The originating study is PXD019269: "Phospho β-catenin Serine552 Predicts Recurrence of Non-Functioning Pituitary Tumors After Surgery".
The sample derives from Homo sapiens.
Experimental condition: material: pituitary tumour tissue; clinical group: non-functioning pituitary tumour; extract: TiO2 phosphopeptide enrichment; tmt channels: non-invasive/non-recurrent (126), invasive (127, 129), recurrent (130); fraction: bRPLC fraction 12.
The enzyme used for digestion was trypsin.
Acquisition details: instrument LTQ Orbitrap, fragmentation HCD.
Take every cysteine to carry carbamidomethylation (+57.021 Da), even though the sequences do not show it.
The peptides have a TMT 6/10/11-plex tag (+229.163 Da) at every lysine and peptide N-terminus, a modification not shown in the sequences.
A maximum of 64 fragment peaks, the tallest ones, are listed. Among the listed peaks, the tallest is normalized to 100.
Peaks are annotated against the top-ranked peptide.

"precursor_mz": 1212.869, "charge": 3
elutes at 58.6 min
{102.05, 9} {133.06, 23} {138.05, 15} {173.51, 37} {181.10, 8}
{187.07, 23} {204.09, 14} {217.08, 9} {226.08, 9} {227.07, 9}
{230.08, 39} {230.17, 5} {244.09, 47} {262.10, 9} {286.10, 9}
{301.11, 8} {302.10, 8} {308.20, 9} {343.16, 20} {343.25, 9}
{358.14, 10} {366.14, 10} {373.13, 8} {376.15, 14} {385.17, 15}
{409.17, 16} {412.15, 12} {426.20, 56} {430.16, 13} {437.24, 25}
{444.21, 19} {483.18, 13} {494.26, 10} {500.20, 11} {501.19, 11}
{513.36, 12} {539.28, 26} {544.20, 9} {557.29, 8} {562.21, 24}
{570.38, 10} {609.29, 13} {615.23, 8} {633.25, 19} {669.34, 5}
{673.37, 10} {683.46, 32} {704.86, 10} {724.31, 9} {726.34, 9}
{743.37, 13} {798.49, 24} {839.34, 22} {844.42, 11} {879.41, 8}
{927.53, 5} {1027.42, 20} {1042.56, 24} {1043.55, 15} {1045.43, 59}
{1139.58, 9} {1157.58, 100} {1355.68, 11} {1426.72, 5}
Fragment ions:
ion	m/z
y10	1045.43
b1	343.25
b3	513.36
b4	570.38
b5	683.46
b6	798.49
b7	927.53
b8	1042.56
b9	1157.58
b11	1355.68
b12	1426.72
y10-H2O	1027.42
b9-H2O	1139.58
internal ADD	302.10
internal PPL	308.20
internal DPTA	385.17
internal PPLE	437.24
internal PPLEG	494.26
internal PTADD	500.20
internal PPLEGD	609.29
immonium E	102.05
intact tag	230.17
Ranking:
  LGLGIDEDDPTADDTSAAVTEEM[+15.9949]PPLEGDDDTS: 90%
PTMs: oxidation on M23 | Chemical formula: C146[13C]4H235N34[15N]O67S | Calculated mass: 3635.5883 Da | Share of listed intensity explained: 39% | Backbone bonds with an ion: 11 of 32 | Source protein: Heat shock protein HSP 90-alpha (HSP90AA1, P07900) | Position in protein: 694-726 | Neutral mass: 3635.585 Da